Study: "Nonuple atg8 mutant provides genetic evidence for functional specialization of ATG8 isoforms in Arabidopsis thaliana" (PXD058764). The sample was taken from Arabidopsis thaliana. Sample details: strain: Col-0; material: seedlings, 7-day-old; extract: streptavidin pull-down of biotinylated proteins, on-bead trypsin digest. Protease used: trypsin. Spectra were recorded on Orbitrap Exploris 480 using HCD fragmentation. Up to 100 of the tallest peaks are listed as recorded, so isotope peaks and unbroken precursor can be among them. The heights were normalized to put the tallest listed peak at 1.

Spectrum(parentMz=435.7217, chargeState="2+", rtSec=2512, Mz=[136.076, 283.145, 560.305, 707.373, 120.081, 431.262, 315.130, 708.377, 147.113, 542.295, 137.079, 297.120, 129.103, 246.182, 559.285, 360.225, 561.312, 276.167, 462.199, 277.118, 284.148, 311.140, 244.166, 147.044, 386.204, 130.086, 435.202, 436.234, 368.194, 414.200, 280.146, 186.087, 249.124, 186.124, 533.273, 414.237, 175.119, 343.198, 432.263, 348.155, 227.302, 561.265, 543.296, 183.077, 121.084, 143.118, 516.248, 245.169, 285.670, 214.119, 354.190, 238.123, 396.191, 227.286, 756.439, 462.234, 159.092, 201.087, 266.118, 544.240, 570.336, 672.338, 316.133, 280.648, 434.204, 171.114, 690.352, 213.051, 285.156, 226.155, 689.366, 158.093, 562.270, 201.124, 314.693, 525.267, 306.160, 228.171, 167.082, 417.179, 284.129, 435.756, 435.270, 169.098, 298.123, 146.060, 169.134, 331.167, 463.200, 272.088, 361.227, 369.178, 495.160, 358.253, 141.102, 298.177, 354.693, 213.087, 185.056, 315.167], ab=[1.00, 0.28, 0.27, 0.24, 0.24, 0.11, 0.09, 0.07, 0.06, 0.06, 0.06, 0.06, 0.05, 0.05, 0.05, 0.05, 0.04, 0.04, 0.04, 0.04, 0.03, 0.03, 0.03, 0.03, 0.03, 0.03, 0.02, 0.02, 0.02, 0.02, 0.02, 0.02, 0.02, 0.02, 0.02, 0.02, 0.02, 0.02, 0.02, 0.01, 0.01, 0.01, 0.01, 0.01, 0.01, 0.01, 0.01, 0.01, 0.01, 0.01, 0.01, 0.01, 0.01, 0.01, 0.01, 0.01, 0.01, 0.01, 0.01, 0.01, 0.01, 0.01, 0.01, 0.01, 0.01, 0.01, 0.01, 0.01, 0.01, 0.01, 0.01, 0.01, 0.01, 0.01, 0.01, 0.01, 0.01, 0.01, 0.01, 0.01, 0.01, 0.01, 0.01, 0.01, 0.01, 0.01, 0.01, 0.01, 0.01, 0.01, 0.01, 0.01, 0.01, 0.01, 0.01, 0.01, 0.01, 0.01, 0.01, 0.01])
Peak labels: 147.113 [y1+], 246.182 [y2+], 360.225 [y3+], 431.262 [y4+], 560.305 [y5+], 707.373 [y6+], 354.190 [y6++], 311.140 [b2+], 129.103 [y1-H2O+], 130.086 [y1-NH3+], 228.171 [y2-H2O+], 343.198 [y3-NH3+], 414.237 [y4-NH3+], 542.295 [y5-H2O+], 689.366 [y6-H2O+], 690.352 [y6-NH3+], 283.145 [a2+], 158.093 [AN-CO internal], 183.077 [EA-H2O internal], 186.087 [AN internal], 186.124 [NV-CO internal], 201.087 [EA internal], 214.119 [NV internal], 249.124 [FE-CO internal], 277.118 [FE internal], 285.156 [ANV internal], 297.120 [EAN-H2O internal], 315.130 [EAN internal], 348.155 [FEA internal], 414.200 [EANV internal], 462.199 [FEAN internal], 120.081 [Imm-F], 136.076 [Imm-Y], 121.084 [Imm-F isotope], 137.079 [Imm-Y isotope], 284.148 [a2+ isotope], 298.123 [EAN-H2O internal isotope], 316.133 [EAN internal isotope], 354.693 [y6++ isotope], 361.227 [y3+ isotope], 432.263 [y4+ isotope], 463.200 [FEAN internal isotope], 543.296 [y5-H2O+ isotope], 561.312 [y5+ isotope], 708.377 [y6+ isotope]
Best candidate: YFEANVK
Match probability: 99%
Molecular formula: C41H59N9O12; Theoretical neutral mass: 869.4283 Da; Precursor error: +0.6 ppm; Share of listed intensity explained: 84%; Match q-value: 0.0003; Measured neutral mass: 869.429 Da; Order not fixed by the main ion series: none